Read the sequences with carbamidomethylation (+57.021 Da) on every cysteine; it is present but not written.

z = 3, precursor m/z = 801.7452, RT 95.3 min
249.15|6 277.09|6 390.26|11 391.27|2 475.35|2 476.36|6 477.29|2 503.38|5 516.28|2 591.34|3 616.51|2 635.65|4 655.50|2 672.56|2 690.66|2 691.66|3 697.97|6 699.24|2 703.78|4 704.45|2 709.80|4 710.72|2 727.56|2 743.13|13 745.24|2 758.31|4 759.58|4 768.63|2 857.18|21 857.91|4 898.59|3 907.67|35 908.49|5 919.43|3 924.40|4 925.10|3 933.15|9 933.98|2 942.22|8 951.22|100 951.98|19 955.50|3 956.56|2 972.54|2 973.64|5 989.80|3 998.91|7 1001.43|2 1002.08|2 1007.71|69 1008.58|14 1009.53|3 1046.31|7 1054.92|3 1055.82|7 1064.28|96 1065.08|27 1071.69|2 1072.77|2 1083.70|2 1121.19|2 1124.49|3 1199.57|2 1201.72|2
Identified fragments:
476.36	y(4)
591.34	y(5) +D
955.50	y(8) +NHI
743.13	y(12)(2+)
857.18	y(14)(2+) +LD
907.67	y(15)(2+) +T
951.22	y(16)(2+) +S
1007.71	y(17)(2+) +L
1064.28	y(18)(2+) +I
277.09	b(2) +YI
390.26	b(3) +I
503.38	b(4) +L
919.43	b(8)
942.22	y(16)-18(2+)
249.15	a(2)
391.27	b(3) M+1
477.29	y(4) M+1
956.56	y(8) M+1
Candidates: {"YIILSTLDSQWQNHIDTIDK": "99%"}
Molecular formula: C108H167N27O35
Calculated mass: 2402.2118 Da
Precursor mass error: +0.8 ppm
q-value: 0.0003
Protein match: Protein translocase subunit SecA (secA, Q601A7)
Precursor neutral mass: 2402.214 Da
Order not shown by the fragments: Y1-I2, L7-D8, S9-Q12, N13-I15, T17-K20

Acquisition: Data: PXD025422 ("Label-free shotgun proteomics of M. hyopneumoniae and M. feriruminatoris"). The study covers Mesomycoplasma hyopneumoniae 232 and Mycoplasma feriruminatoris. Experimental condition: strain: 232; material: cells; medium: Hayflick medium without glucose with 0.5% sodium pyruvate; time: 48 h growth. The protease used was trypsin. Mass spectrometer LTQ Orbitrap Velos, fragmentation CID. Fragment tolerance: 0.5 m/z.